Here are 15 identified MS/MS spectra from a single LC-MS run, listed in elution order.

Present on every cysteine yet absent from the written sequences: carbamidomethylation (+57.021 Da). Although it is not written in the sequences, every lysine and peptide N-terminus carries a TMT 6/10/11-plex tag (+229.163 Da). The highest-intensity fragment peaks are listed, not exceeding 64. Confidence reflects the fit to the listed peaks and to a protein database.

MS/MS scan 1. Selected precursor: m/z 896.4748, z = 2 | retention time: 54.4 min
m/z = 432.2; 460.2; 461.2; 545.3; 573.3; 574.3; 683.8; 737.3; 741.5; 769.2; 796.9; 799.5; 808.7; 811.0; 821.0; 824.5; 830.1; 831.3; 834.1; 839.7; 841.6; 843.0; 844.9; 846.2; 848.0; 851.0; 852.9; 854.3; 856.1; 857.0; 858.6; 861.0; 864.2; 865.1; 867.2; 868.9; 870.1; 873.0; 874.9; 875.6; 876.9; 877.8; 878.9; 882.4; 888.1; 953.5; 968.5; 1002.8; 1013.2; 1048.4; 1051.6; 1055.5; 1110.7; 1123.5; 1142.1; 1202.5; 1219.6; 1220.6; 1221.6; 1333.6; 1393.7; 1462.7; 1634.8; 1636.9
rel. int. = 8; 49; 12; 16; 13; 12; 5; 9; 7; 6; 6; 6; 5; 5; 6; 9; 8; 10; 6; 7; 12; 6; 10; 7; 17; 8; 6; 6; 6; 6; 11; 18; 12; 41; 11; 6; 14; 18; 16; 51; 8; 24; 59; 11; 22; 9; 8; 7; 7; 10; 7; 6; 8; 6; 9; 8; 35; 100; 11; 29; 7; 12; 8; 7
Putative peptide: TEIPAVQSSSYPQR
Match confidence: 90%
Not ruled out: none found
Mods: only the fixed ones
Chemical formula: C75[13C]4H127N20[15N]O26
Intensity explained: 21%
From protein: Centrosome-associated protein ALMS1 (ALMS1, Q8TCU4)
Location: 1040-1053
Explained peaks:
mz,ion
737.3,y(6)
824.5,y(7) +S
1051.6,y(9) +VQ
1219.6,y(11) +PA
460.2,b(2) +TE
573.3,b(3) +I
741.5,b(5) +PA
968.5,b(7) +VQ
1055.5,b(8) +S
1202.5,y(11)-NH3
432.2,a(2)
545.3,a(3) or y(4)-H2O
461.2,b(2) isotope

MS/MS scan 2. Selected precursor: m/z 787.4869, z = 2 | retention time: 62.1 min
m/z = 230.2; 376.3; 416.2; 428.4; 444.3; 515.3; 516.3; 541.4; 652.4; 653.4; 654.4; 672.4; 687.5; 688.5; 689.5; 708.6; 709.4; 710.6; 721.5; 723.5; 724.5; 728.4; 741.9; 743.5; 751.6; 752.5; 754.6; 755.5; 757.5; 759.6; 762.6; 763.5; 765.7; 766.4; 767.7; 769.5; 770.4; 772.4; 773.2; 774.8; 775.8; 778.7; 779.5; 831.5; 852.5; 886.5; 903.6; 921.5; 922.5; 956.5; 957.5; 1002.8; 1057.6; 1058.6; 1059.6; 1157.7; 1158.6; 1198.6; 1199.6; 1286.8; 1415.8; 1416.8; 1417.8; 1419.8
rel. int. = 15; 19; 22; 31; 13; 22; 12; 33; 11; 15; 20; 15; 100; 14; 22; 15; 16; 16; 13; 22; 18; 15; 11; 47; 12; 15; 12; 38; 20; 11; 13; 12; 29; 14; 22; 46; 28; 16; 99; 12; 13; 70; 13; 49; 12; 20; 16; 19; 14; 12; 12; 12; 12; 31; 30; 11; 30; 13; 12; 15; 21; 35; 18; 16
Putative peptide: TLLADKGEIR
Match confidence: 85%
Not ruled out: other (prob. 15%)
Mods: only the fixed ones
Chemical formula: C64[13C]8H126N16[15N]2O20
Intensity explained: 16%
Explained peaks:
mz,ion
831.5,y(5)
444.3,b(2) +TL
743.5,b(5) +LAD
1157.7,b(7) +KG
1286.8,b(8) +E
416.2,a(2) or y(5) 2+
778.7,precursor-H2O 2+

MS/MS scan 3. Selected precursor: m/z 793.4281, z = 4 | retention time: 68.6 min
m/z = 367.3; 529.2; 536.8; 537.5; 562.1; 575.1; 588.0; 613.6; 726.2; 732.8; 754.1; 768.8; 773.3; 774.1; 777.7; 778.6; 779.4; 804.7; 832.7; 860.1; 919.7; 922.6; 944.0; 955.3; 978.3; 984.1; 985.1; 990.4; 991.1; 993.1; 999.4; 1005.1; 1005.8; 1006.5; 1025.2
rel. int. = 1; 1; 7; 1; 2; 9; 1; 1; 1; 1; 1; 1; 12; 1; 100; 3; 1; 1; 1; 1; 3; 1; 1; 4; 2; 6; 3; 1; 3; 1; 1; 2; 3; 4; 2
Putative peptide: LGEM[Oxidation]WNNTAADDKQPYEKK
Match confidence: 90%
Not ruled out: none found
Mods: oxidation on M4
Chemical formula: C129[13C]16H228N30[15N]4O42S
Intensity explained: 11%
From protein: High mobility group protein B1 (HMGB1, P09429)
Location: 129-147
Explained peaks:
mz,ion
562.1,y(5) 2+
919.7,y(9) 2+
955.3,y(10) 2+ +A
773.3,b(12)-H2O 2+

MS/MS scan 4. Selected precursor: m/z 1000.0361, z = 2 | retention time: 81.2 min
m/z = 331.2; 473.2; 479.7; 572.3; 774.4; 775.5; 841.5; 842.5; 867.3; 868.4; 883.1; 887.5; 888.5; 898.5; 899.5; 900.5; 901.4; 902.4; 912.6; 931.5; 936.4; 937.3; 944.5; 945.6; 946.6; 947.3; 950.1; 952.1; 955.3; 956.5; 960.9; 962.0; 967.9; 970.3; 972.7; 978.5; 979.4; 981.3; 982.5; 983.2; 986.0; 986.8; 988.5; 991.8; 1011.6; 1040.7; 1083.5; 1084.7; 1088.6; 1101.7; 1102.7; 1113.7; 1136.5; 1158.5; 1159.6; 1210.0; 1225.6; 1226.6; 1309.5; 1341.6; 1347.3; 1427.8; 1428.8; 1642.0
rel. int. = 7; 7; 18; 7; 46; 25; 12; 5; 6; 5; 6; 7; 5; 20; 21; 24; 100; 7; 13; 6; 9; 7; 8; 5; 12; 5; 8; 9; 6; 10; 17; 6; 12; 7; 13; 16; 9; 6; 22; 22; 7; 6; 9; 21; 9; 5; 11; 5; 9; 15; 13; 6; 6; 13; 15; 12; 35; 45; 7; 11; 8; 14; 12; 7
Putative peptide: ENVSDLTLGPGNSPITR
Match confidence: 90%
Not ruled out: none found
Mods: only the fixed ones
Chemical formula: C82[13C]4H144N23[15N]O30
Intensity explained: 32%
From protein: AMMECR1-like protein (AMMECR1L, Q6DCA0)
Location: 62-78
Explained peaks:
mz,ion
841.5,y(8)
898.5,y(9) +G
1011.6,y(10) +L
1225.6,y(12) +LT
1427.8,y(14) +SD
473.2,b(2) +EN
572.3,b(3) +V
774.4,b(5) +SD
887.5,b(6) +L
988.5,b(7) +T
1101.7,b(8) +L
1158.5,b(9) +G
1083.5,b(8)-H2O
331.2,a(1)
775.5,b(5) isotope
842.5,y(8) isotope
888.5,b(6) isotope
1102.7,b(8) isotope
1428.8,y(14) isotope

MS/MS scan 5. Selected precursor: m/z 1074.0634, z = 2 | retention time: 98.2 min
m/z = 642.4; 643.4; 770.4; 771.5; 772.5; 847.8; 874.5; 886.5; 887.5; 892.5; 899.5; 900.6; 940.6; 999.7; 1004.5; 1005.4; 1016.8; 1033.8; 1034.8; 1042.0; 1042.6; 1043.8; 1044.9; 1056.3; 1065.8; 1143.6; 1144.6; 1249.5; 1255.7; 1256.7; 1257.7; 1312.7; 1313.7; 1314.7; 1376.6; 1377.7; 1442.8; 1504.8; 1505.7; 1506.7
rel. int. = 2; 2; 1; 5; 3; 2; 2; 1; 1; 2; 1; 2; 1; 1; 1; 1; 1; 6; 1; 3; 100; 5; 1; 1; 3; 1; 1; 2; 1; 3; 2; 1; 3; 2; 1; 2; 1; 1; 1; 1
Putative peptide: SLM[Oxidation]EQGIQEDEQLLLR
Match confidence: 90%
Not ruled out: none found
Mods: oxidation on M3
Chemical formula: C88[13C]4H156N23[15N]O32S
Intensity explained: 10%
From protein: Fermitin family homolog 1 (FERMT1, Q9BQL6)
Location: 256-271
Explained peaks:
mz,ion
771.5,y(6)
1256.7,y(10)
1313.7,y(11) +G
772.5,y(6) isotope
1257.7,y(10) isotope
1314.7,y(11) isotope

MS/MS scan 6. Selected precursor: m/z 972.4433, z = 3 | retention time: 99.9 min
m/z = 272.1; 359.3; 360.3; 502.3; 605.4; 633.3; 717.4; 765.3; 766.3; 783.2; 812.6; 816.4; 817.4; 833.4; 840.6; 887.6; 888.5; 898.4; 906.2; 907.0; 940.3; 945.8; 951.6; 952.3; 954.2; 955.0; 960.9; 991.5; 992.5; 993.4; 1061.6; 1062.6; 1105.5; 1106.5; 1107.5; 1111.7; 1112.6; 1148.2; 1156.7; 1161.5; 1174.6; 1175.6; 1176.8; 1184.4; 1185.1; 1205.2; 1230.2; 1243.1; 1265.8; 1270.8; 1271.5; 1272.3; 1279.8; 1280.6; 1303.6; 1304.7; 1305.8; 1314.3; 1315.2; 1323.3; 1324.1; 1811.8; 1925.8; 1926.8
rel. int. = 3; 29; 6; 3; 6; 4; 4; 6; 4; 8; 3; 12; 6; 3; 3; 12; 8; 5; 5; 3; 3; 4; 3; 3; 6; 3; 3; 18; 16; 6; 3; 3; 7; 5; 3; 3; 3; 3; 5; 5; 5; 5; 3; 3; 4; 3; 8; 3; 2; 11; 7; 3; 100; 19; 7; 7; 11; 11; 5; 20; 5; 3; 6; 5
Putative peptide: NSASQVASSLENM[Oxidation]DMNPECFVSPR
Match confidence: 90%
Not ruled out: NSASQVASSLENMDM[Oxidation]NPECFVSPR (prob. 10%)
The peaks do not settle the modification site.
Mods: oxidation on M13
Chemical formula: C116[13C]4H192N33[15N]O44S3
Intensity explained: 34%
From protein: Fermitin family homolog 1 (FERMT1, Q9BQL6)
Location: 499-522
Explained peaks, taking the likeliest candidate:
mz,ion
272.1,y(2) +PR
359.3,y(3) +S
605.4,y(5) +FV
765.3,y(6) +C
991.5,y(8) +PE
1105.5,y(9) +N
1243.1,y(22) 2+
502.3,b(3) +NSA
717.4,b(5) +SQ
816.4,b(6) +V
887.6,b(7) +A
1061.6,b(9) +SS
1174.6,b(10) +L
1303.6,b(11) +E
783.2,b(13) 2+ +NM[Oxidation]
840.6,b(14) 2+ +D
906.2,b(15) 2+ +M
360.3,y(3) isotope
817.4,b(6) isotope
888.5,b(7) isotope
1106.5,y(9) isotope
1304.7,b(11) isotope

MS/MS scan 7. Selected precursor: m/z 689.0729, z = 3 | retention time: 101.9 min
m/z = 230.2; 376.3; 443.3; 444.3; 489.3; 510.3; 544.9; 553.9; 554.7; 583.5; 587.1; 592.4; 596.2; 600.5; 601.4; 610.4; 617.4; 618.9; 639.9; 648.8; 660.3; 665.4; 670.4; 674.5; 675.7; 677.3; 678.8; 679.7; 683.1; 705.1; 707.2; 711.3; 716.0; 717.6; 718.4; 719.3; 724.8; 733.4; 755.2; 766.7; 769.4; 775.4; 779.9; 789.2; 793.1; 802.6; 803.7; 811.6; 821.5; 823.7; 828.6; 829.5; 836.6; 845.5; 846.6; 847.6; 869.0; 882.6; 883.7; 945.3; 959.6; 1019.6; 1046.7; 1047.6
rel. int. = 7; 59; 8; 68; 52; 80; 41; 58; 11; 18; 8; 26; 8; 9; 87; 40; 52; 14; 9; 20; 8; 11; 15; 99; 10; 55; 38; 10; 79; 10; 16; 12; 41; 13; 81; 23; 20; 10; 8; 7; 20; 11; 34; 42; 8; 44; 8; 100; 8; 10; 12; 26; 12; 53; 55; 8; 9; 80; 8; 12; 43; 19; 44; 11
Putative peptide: VDPEVLHSLQTQLK
Match confidence: 99%
Not ruled out: none found
Mods: only the fixed ones
Chemical formula: C87[13C]8H159N21[15N]2O27
Intensity explained: 71%
From protein: Angiopoietin-related protein 4 (ANGPTL4, Q9BY76)
Location: 97-110
Explained peaks:
mz,ion
376.3,y(1) +K
489.3,y(2) +L
617.4,y(3) +Q
718.4,y(4) +T
846.6,y(5) +Q
959.6,y(6) +L
1046.7,y(7) +S
592.4,y(8) 2+ +H
648.8,y(9) 2+ +L
811.6,y(12) 2+ +PEV
869.0,y(13) 2+ +D
444.3,b(2) +VD
670.4,b(4) +PE
769.4,b(5) +V
882.6,b(6) +L
1019.6,b(7) +H
510.3,b(7) 2+
553.9,b(8) 2+ +S
610.4,b(9) 2+ +L
674.5,b(10) 2+ +Q
724.8,b(11) 2+ +T
789.2,b(12) 2+ +Q
845.5,b(13) 2+ +L
600.5,y(3)-NH3
828.6,y(5)-H2O
829.5,y(5)-NH3
583.5,y(8)-H2O 2+
639.9,y(9)-H2O 2+
665.4,b(10)-H2O 2+
836.6,b(13)-H2O 2+
683.1,precursor-H2O 3+
719.3,y(4) isotope
847.6,y(5) isotope
883.7,b(6) isotope
1047.6,y(7) isotope

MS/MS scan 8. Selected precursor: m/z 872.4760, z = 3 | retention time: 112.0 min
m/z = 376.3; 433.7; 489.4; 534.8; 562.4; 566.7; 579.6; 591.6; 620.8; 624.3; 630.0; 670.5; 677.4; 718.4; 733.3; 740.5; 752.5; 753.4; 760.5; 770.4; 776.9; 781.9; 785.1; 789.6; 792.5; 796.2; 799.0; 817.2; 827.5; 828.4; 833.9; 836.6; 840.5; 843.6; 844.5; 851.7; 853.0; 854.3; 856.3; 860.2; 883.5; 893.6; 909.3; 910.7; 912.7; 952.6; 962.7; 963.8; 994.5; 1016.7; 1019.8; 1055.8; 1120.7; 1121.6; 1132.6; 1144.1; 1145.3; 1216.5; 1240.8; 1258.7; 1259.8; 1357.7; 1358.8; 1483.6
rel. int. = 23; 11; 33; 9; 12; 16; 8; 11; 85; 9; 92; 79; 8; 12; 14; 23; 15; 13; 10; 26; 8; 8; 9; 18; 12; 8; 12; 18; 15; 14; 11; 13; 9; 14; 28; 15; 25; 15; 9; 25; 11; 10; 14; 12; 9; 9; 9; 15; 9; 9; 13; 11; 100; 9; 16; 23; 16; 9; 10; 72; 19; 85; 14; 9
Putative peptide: ATGM[Oxidation]FLQYTVPGTEGVTQLK
Match confidence: 90%
Not ruled out: none found
Mods: oxidation on M4
Chemical formula: C112[13C]8H193N25[15N]2O35S
Intensity explained: 40%
From protein: Zinc finger FYVE domain-containing protein 21 (ZFYVE21, Q9BQ24)
Location: 181-200
Explained peaks:
mz,ion
376.3,y(1) +K
489.4,y(2) +L
718.4,y(4) +TQ
1258.7,y(10)
630.0,y(10) 2+
994.5,b(7)
1120.7,b(19) 2+
670.5,b(10)-H2O 2+ or y(11)-H2O 2+
1357.7,b(10) or y(11)
1259.8,y(10) isotope

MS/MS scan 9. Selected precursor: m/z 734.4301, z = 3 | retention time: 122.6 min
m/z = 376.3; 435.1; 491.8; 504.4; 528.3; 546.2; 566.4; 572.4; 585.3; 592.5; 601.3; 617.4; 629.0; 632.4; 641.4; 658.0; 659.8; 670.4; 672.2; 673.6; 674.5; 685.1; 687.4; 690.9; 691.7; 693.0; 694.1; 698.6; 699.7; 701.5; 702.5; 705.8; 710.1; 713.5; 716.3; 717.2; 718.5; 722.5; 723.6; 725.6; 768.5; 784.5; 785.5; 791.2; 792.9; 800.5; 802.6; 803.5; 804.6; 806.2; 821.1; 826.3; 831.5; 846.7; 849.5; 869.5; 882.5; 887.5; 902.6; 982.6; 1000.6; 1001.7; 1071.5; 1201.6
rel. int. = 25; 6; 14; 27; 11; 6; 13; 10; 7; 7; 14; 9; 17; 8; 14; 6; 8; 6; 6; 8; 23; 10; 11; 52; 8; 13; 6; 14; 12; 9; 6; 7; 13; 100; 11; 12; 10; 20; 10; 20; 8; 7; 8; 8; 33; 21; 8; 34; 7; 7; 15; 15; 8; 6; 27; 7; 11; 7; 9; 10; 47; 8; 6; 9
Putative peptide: SAADLISLPTTVEGLQK
Match confidence: 99%
Not ruled out: none found
Mods: only the fixed ones
Chemical formula: C92[13C]8H171N21[15N]2O31
Intensity explained: 46%
From protein: EF-hand calcium-binding domain-containing protein 14 (EFCAB14, O75071)
Location: 177-193
Explained peaks:
mz,ion
376.3,y(1) +K
504.4,y(2) +Q
617.4,y(3) +L
674.5,y(4) +G
803.5,y(5) +E
902.6,y(6) +V
1201.6,y(9) +PTT
601.3,y(9) 2+
658.0,y(10) 2+ +L
701.5,y(11) 2+ +S
687.4,b(5)
800.5,b(6) +I
887.5,b(7) +S
1000.6,b(8) +L
792.9,b(14) 2+
849.5,b(15) 2+ +L
785.5,y(5)-H2O
592.5,y(9)-H2O 2+
869.5,b(7)-H2O
982.6,b(8)-H2O
641.4,b(11)-H2O 2+
690.9,b(12)-H2O 2+
804.6,y(5) isotope
1001.7,b(8) isotope

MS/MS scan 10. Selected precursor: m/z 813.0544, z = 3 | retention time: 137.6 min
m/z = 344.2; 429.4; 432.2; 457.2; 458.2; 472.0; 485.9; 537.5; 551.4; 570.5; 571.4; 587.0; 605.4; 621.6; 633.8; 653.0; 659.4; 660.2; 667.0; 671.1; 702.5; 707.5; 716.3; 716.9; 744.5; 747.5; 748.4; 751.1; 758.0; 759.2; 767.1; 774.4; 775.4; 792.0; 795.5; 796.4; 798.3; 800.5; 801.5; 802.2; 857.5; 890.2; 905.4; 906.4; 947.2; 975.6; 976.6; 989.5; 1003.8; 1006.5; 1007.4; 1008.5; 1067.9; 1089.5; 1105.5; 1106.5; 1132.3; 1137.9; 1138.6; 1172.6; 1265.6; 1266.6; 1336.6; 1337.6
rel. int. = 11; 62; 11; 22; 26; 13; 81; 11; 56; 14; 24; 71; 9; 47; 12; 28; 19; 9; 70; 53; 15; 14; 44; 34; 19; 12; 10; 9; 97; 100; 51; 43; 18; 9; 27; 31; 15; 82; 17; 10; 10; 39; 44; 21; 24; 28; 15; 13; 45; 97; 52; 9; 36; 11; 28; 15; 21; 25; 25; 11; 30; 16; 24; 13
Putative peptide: DIFHDLMACVTMDNLQER
Match confidence: 99%
Not ruled out: none found
Mods: only the fixed ones
Chemical formula: C100[13C]4H166N27[15N]O33S3
Intensity explained: 62%
From protein: SLIT-ROBO Rho GTPase-activating protein 2 (SRGAP2, O75044)
Location: 580-597
Explained peaks:
mz,ion
432.2,y(3) +QER
659.4,y(5) +NL
774.4,y(6) +D
905.4,y(7) +M
1006.5,y(8) +T
1105.5,y(9) +V
1265.6,y(10) +C
1336.6,y(11) +A
458.2,b(2) +DI
605.4,b(3) +F
857.5,b(5) +HD
429.4,b(5) 2+
485.9,b(6) 2+ +L
551.4,b(7) 2+ +M
1172.6,b(8) +A
587.0,b(8) 2+
667.0,b(9) 2+ +C
716.3,b(10) 2+ +V
767.1,b(11) 2+ +T
890.2,b(13) 2+ +MD
947.2,b(14) 2+ +N
1003.8,b(15) 2+ +L
1067.9,b(16) 2+ +Q
1132.3,b(17) 2+ +E
707.5,b(10)-H2O 2+
758.0,b(11)-H2O 2+
660.2,y(5) isotope
775.4,y(6) isotope
906.4,y(7) isotope
1007.4,y(8) isotope
1106.5,y(9) isotope
1266.6,y(10) isotope
1337.6,y(11) isotope

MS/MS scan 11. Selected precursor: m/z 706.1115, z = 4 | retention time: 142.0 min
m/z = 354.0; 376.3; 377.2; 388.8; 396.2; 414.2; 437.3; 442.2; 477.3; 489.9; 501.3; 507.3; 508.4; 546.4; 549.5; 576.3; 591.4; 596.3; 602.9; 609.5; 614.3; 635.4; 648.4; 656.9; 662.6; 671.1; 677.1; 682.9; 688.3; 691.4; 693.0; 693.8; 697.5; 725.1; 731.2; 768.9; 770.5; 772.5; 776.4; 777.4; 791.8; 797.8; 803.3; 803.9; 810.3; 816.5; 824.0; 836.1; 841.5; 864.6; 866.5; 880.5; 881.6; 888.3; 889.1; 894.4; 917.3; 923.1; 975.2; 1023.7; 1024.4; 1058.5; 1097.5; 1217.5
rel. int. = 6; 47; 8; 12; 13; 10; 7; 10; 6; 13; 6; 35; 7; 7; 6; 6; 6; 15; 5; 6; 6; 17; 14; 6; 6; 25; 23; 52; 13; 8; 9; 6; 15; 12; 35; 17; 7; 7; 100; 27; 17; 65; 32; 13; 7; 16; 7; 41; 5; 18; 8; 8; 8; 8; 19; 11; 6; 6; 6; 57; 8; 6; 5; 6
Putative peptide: VSCEAPGDGDPFQGLLSGVAQMK
Match confidence: 90%
Not ruled out: none found
Mods: only the fixed ones
Chemical formula: C116[13C]8H199N29[15N]2O39S2
Intensity explained: 43%
From protein: EKC/KEOPS complex subunit GON7 (GON7, Q9BXV9)
Location: 19-41
Explained peaks:
mz,ion
376.3,y(1) +K
507.3,y(2) +M
635.4,y(3) +Q
803.3,y(13) 2+
889.1,y(15) 2+ +GD
975.2,y(17) 2+ +GD
1023.7,y(18) 2+ +P
576.3,b(3) +VSC
776.4,b(5) +EA
388.8,b(5) 2+
1217.5,b(10)
731.2,b(12) 2+ +PF
824.0,b(14) 2+ +QG
1058.5,b(19) 2+
688.3,y(4)-H2O or b(4)-NH3
377.2,y(1) isotope
508.4,y(2) isotope
777.4,b(5) isotope

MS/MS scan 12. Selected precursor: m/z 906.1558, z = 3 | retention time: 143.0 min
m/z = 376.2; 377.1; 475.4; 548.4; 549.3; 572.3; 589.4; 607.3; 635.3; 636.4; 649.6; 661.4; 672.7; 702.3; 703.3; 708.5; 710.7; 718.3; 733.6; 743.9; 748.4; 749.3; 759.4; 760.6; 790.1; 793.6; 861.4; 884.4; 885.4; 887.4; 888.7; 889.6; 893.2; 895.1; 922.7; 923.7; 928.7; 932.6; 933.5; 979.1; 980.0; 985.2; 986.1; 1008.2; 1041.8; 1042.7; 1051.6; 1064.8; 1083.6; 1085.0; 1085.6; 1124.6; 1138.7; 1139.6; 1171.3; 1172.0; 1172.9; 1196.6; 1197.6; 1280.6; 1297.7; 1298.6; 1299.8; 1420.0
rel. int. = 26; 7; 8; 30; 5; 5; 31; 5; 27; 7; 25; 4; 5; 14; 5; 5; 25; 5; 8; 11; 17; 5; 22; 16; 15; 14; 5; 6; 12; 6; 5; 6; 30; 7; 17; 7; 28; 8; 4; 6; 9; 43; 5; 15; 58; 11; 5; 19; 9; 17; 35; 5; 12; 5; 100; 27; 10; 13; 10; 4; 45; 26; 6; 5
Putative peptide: YTLTMEDLTPALSEYGINVK
Match confidence: 99%
Not ruled out: none found
Mods: only the fixed ones
Chemical formula: C117[13C]8H200N24[15N]2O38S
Intensity explained: 42%
From protein: Transcription initiation factor TFIID subunit 10 (TAF10, Q12962)
Location: 193-212
Explained peaks:
mz,ion
376.2,y(1) +K
475.4,y(2) +V
589.4,y(3) +N
759.4,y(5) +GI
1051.6,y(7) +EY
1138.7,y(8) +S
710.7,y(11) 2+ +PAL
607.3,b(3) +YTL
708.5,b(4) +T
1083.6,b(7) +MED
1196.6,b(8) +L
1297.7,b(9) +T
790.1,b(12) 2+ +PAL
980.0,b(15) 2+ +SEY
1008.2,b(16) 2+ +G
1064.8,b(17) 2+ +I
1171.3,b(19) 2+ +NV
572.3,y(3)-NH3
377.1,y(1) isotope
1139.6,y(8) isotope
1197.6,b(8) isotope
1298.6,b(9) isotope

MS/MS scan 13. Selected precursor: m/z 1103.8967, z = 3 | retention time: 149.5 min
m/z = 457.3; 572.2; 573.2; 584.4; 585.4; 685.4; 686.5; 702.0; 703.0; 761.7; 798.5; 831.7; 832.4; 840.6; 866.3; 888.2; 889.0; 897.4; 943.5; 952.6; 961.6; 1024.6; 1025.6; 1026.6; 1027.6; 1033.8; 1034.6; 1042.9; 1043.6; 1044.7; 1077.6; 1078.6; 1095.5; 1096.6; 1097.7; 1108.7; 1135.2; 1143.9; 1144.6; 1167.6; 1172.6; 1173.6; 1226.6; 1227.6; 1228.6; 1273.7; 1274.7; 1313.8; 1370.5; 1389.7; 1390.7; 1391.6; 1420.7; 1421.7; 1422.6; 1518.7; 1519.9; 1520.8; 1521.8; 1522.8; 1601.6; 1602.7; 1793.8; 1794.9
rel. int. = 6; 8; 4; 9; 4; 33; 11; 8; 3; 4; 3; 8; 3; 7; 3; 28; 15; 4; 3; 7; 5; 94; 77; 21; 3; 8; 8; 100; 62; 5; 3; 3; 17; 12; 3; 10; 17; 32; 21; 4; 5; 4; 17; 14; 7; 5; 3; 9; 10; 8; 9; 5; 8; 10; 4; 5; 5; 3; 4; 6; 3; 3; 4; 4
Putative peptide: LAGITPCTETFTGTLQYMAPEIIDQGPR
Match confidence: 99%
Not ruled out: none found
Mods: only the fixed ones
Chemical formula: C143[13C]4H234N35[15N]O46S2
Intensity explained: 66%
From protein: Mitogen-activated protein kinase kinase kinase 6 (MAP3K6, O95382)
Location: 797-824
Explained peaks:
mz,ion
457.3,y(4)
572.2,y(5) +D
685.4,y(6) +I
798.5,y(7) +I
1024.6,y(9) +PE
1095.5,y(10) +A
1226.6,y(11) +M
1389.7,y(12) +Y
866.3,y(15) 2+ +TLQ
584.4,b(4)
1172.6,b(9)
1273.7,b(10) +T
1420.7,b(11) +F
1521.8,b(12) +T
840.6,b(14) 2+ +GT
1042.9,b(17) 2+ +LQY
1143.9,b(19) 2+ +MA
1519.9,b(26) 2+
1077.6,y(10)-H2O
831.7,b(14)-H2O 2+
888.2,b(15)-H2O 2+
1144.6,a(9)
573.2,y(5) isotope
585.4,b(4) isotope
686.5,y(6) isotope
1025.6,y(9) isotope
1096.6,y(10) isotope
1173.6,b(9) isotope
1227.6,y(11) isotope
1274.7,b(10) isotope

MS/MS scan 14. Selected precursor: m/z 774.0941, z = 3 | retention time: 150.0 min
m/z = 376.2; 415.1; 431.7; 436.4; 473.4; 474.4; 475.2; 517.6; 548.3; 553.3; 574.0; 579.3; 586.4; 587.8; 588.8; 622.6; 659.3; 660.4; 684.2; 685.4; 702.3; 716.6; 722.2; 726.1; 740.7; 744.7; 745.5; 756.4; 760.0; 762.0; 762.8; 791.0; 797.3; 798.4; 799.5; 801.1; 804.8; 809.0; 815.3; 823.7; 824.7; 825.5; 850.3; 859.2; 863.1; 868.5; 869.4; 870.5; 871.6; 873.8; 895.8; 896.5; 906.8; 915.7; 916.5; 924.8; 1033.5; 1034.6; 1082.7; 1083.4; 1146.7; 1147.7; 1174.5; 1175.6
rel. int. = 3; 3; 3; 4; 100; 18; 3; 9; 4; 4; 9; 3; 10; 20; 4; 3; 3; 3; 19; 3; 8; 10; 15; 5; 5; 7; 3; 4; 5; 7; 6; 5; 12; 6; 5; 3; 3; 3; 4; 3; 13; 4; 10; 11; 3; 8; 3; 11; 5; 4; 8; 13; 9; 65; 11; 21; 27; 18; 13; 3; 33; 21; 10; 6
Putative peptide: LDDLLAYLPSDDSSLPK
Match confidence: 90%
Not ruled out: none found
Mods: only the fixed ones
Chemical formula: C99[13C]8H172N20[15N]2O34
Intensity explained: 59%
From protein: Conserved oligomeric Golgi complex subunit 1 (COG1, Q8WTW3)
Location: 529-545
Explained peaks:
mz,ion
376.2,y(1) +K
473.4,y(2) +P
586.4,y(3) +L
1174.5,y(9)
587.8,y(9) 2+
870.5,b(6)
1033.5,b(7) +Y
1146.7,b(8) +L
574.0,b(8) 2+
824.7,b(13) 2+
924.8,b(15) 2+ +SL
859.2,b(14)-H2O 2+
915.7,b(15)-H2O 2+
474.4,y(2) isotope
871.6,b(6) isotope
1034.6,b(7) isotope
1147.7,b(8) isotope
1175.6,y(9) isotope

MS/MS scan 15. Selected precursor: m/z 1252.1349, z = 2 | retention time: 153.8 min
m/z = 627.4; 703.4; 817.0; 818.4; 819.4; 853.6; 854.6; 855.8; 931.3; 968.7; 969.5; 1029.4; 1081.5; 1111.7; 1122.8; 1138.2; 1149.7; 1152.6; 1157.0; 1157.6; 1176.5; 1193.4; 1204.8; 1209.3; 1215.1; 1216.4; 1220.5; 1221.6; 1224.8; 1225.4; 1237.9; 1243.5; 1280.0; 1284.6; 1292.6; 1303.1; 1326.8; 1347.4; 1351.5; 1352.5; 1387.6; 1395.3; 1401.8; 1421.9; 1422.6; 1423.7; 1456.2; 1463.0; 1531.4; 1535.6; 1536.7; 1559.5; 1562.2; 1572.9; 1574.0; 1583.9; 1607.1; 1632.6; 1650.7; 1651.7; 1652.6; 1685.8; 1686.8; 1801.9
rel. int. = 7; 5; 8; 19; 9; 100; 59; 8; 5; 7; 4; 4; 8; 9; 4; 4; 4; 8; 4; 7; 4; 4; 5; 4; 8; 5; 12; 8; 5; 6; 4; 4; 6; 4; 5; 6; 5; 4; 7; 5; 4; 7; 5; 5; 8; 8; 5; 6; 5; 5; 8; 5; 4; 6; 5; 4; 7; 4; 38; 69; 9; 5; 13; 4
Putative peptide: GEASEDLCEMALDPELLLLR
Match confidence: 90%
Not ruled out: none found
Mods: only the fixed ones
Chemical formula: C104[13C]4H180N25[15N]O37S2
Intensity explained: 53%
From protein: Cell cycle and apoptosis regulator protein 2 (CCAR2, Q8N163)
Location: 637-656
Explained peaks:
mz,ion
627.4,y(5)
853.6,y(7) +PE
968.7,y(8) +D
1081.5,y(9) +L
1152.6,y(10) +A
1572.9,y(13) +CEM
1685.8,y(14) +L
703.4,b(5)
818.4,b(6) +D
1220.5,b(9) +LCE
1351.5,b(10) +M
1422.6,b(11) +A
1535.6,b(12) +L
1650.7,b(13) +D
819.4,b(6) isotope
854.6,y(7) isotope
969.5,y(8) isotope
1221.6,b(9) isotope
1352.5,b(10) isotope
1423.7,b(11) isotope
1574.0,y(13) isotope

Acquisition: Sampled organism(s): Homo sapiens. Experimental condition: fraction: 17. Digestion was done with trypsin. How were the spectra acquired? On Orbitrap Fusion Lumos, using CID. The fragment scans are low resolution (about ±0.5 m/z).